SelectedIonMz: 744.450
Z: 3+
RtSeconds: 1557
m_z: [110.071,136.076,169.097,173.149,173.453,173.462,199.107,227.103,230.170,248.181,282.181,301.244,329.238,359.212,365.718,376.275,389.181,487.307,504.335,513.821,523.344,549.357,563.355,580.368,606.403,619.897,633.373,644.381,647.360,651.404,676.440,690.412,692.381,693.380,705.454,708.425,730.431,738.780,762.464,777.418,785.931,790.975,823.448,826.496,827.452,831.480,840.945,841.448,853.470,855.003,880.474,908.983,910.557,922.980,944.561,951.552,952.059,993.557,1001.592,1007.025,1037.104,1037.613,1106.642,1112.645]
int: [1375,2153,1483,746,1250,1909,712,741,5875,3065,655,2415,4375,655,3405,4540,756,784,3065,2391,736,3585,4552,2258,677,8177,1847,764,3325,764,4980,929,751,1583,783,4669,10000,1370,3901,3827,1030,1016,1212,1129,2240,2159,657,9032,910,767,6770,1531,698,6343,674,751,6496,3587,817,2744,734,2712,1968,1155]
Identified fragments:
- y1+, 376.275
- y2+, 523.344
- y3+, 580.368
- y4+, 651.404
- y5+, 708.425
- y6+, 823.448
- y7+, 880.474
- y8+, 993.557
- y9+, 1106.642
- y14++, 952.059
- b1+, 329.238
- b5++, 513.821
- b6++, 563.355
- b7++, 619.897
- b8++, 676.440
- b10++, 762.464
- b11++, 790.975
- b12++, 826.496
- b13++, 855.003
- a1+, 301.244
- precursor-NH3+++, 738.780
- int(K(tmt)E), 487.307
- int(PK(tmt)ENVL), 910.557
- whole tag, 230.170
Putative peptide: (tmt)-VPK(tmt)ENVLIGDGAGFK(tmt) (confidence 0.99)
Molecular formula: C94[13C]12H174N21[15N]3O27
Calculated monoisotopic mass: 2230.3294 Da
Explained intensity: 47%
Cleavages seen: 11 of 14
Protein: Medium-chain specific acyl-CoA dehydrogenase, mitochondrial (ACADM, P11310)
Residues: 257-271
Residues whose order the peaks leave open: P2-N5

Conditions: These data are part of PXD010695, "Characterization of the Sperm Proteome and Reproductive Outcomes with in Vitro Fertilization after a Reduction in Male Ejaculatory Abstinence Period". The specimen is from Homo sapiens. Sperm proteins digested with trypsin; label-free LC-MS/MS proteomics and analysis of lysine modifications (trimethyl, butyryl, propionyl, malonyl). Sample conditions: material: sperm from semen; clinical group: normal. The digest was prepared with trypsin. Note that the data were acquired on Orbitrap Fusion with HCD fragmentation.